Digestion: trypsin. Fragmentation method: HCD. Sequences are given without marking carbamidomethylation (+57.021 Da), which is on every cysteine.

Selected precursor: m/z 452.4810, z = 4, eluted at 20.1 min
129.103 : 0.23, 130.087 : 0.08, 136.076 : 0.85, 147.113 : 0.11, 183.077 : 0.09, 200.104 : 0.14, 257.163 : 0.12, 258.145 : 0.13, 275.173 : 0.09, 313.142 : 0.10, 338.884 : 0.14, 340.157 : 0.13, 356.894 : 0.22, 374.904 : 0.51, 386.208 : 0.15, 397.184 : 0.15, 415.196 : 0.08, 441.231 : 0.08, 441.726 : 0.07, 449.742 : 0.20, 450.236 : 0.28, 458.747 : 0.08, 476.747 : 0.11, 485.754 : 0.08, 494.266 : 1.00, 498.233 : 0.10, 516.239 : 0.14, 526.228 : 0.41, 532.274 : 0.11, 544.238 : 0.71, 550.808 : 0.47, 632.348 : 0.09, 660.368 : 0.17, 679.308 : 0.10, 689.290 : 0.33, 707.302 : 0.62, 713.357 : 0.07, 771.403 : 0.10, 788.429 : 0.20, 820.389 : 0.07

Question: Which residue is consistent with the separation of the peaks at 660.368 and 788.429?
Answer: Between the peaks lies a gap of 128.061, matching glutamine (Q), for which the residue mass is 128.059.

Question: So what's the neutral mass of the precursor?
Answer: Multiplying (m/z − 1.00728) by 4 gives a neutral mass of 1805.895 Da.

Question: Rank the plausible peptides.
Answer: EREEYLAQQKQEQK 0.99

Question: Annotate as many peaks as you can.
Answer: 129.103: y1-H2O, 130.087: y1-NH3, 136.076: Y immonium, 147.113: y1, 200.104: AQ internal, 257.163: y2-H2O, 258.145: y2-NH3, 275.173: y2, 386.208: y3-H2O, 397.184: b3-H2O, 415.196: b3, 449.742: y7-H2O^2, 450.236: y7-NH3^2, 458.747: y7^2, 485.754: y8-NH3^2, 494.266: y8^2, 516.239: a4, 526.228: b4-H2O, 532.274: y4, 544.238: b4, 550.808: y9^2, 660.368: y5, 679.308: a5, 689.290: b5-H2O, 707.302: b5, 771.403: y6-NH3, 788.429: y6, 820.389: b6

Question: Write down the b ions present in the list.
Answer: b3, b4, b5 and b6.

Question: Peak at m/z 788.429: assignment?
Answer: m/z 788.429 corresponds to y6, i.e. the last 6 residues (QKQEQK), charge 1+.